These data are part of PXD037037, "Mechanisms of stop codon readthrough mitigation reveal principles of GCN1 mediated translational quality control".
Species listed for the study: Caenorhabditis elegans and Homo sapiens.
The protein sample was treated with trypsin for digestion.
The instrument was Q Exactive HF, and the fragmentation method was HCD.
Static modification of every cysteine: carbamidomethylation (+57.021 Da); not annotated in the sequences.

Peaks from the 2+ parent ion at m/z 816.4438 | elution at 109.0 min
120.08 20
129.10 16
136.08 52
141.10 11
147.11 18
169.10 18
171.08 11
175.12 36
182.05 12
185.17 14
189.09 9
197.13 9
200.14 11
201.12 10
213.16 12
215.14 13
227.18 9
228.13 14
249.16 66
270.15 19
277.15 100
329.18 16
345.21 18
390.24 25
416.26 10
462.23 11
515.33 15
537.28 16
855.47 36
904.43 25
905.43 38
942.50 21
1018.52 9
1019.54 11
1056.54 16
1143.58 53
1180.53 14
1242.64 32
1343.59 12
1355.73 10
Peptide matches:
- IYIVSNSPQDVLQR (confidence 0.99)
Modified residues: none
Chemical formula: C72H118N20O23
Calculated mass: 1630.8679 Da
Backbone bonds with an ion: 9 of 13
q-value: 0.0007
Observed mass: 1630.873 Da
Residues whose order the peaks leave open: I1-Y2, P8-D10, L12-Q13
Interpreted peaks:
ion	m/z
imm Y	136.08
y1	175.12
int(IV-CO)	185.17
int(IV)	213.16
a2	249.16
b2	277.15
b3	390.24
y3	416.26
y4	515.33
y7	855.47
y8	942.50
y9	1056.54
y10	1143.58
y11	1242.64
y12	1355.73